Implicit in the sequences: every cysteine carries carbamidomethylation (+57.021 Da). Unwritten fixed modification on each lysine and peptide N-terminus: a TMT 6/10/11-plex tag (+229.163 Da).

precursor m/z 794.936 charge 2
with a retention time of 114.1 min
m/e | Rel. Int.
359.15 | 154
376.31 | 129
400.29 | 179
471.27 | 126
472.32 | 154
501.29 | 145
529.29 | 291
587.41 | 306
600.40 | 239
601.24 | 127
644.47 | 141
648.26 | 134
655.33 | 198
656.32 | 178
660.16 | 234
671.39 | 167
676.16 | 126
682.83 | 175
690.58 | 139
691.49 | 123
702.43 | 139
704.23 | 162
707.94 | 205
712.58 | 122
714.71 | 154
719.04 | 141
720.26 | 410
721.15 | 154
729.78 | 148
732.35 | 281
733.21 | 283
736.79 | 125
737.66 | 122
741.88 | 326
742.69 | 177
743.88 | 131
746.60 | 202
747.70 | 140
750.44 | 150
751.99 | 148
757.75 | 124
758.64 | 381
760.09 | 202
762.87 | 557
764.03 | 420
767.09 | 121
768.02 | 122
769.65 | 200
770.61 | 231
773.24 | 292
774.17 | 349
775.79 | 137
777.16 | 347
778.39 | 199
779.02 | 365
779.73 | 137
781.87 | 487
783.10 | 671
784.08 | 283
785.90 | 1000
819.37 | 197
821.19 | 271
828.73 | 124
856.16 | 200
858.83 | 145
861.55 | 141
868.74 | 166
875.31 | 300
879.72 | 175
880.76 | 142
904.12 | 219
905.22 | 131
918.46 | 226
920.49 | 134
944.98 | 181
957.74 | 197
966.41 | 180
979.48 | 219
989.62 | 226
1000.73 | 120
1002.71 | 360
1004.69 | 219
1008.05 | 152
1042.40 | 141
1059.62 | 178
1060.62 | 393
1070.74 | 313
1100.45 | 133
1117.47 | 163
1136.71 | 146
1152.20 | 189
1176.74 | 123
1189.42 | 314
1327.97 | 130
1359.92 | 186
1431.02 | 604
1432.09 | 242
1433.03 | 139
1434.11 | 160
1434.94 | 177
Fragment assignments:
918.46,y8
989.62,y9 +A
1060.62,y10 +A
1189.42,y11 +E
400.29,b2 +GL
529.29,b3 +E
600.40,b4 +A
671.39,b5 +A
1070.74,b9
501.29,a3 or y4-H2O
785.90,precursor-H2O^2+
Rank 1: GLEAAASQLWASR [0.99]
Matched intensity: 16%
Cleavages seen: 5 of 12
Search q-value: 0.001
Species: Paratrimastix pyriformis
Measured neutral mass: 1587.857 Da

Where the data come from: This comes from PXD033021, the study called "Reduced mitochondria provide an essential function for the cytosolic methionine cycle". Sample source (organism): Paratrimastix pyriformis. Recorded for this sample: material: cells; tmt channels: differential centrifugation subcellular fractions (LOPIT). The enzyme used for digestion was trypsin. Instrument: Orbitrap Fusion (fragmentation by CID). Fragments were measured at unit resolution, so match them within 0.5 m/z.